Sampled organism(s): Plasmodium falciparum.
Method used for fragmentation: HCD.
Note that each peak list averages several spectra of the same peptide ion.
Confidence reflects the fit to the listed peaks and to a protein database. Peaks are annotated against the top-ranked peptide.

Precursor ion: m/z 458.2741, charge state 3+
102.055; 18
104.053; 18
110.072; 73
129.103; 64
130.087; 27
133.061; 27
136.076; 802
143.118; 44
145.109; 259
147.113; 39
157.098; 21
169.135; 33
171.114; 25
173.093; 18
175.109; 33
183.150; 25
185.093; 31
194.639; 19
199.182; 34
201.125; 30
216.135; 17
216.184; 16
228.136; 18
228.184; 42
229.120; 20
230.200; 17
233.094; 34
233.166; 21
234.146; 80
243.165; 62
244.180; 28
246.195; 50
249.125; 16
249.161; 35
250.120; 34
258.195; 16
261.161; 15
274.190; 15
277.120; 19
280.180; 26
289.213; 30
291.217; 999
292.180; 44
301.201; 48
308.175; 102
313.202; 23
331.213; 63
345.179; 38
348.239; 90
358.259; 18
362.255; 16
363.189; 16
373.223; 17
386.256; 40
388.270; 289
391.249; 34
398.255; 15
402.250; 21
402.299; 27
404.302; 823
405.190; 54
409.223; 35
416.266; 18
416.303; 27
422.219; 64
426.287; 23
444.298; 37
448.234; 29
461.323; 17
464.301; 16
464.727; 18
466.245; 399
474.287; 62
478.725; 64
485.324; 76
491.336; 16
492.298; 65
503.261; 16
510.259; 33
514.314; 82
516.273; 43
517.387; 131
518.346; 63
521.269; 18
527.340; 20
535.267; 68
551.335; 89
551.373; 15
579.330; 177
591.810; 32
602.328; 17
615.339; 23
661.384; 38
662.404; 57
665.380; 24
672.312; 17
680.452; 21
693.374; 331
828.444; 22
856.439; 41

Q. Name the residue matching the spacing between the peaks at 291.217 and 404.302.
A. Spacing 113.085 -> leucine or isoleucine (L/I), residue mass 113.084.

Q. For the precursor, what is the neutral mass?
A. Subtract 1.00728 from the m/z and multiply the result by 3: 1371.800 Da.

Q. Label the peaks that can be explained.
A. {"imm(Y)": 136.08, "internal GI-CO": 143.12, "whole tag": 145.11, "internal GI": 171.11, "internal IN": 228.14, "y1-NH3": 274.19, "a1": 280.18, "y1": 291.22, "b1": 308.18, "y2": 404.30, "b2": 409.22, "b3-H2O": 448.23, "b3": 466.25, "y7-NH3 2+": 474.29, "y3": 517.39, "a4": 551.34, "b4": 579.33, "a5": 665.38, "y4": 680.45, "b5": 693.37, "a6": 828.44, "b6": 856.44}

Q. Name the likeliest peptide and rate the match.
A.
* [iTRAQ4plex]-YTGINYLLK[iTRAQ4plex] - 0.99

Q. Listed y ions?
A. y1, y2, y3 and y4.

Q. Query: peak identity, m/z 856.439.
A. m/z 856.439 represents b6, namely the first 6 residues (YTGINY), charge 1+.